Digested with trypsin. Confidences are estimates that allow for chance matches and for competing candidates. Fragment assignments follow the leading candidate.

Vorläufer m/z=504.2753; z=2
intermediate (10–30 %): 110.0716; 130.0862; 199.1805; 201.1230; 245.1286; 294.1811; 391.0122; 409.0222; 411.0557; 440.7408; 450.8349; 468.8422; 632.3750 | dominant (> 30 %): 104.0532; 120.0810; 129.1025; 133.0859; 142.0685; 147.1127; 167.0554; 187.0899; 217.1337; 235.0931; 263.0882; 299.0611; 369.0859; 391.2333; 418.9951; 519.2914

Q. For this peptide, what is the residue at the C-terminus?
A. K, that is, lysine.

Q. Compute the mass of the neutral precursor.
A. Applying (m/z − 1.00728) × 2 yields 1006.536 Da.

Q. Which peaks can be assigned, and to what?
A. 147.1127 is y1 +K, 294.1811 is y2 +F, 391.2333 is y3 +P, 519.2914 is y5 +GA, 632.3750 is y6 +I, 263.0882 is b2 +MM, 129.1025 is y1-H2O, 130.0862 is y1-NH3, 235.0931 is a2, 217.1337 is internal PF-CO, 245.1286 is internal PF, 104.0532 is imm. M, 120.0810 is imm. F

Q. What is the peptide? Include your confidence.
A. MMIIGAPFK, 99%

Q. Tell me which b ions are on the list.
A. b2.

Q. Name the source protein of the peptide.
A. Glutathione S-transferase alpha-4 (Gsta4, P14942), residues 104 to 112 (shared; other genes: 1).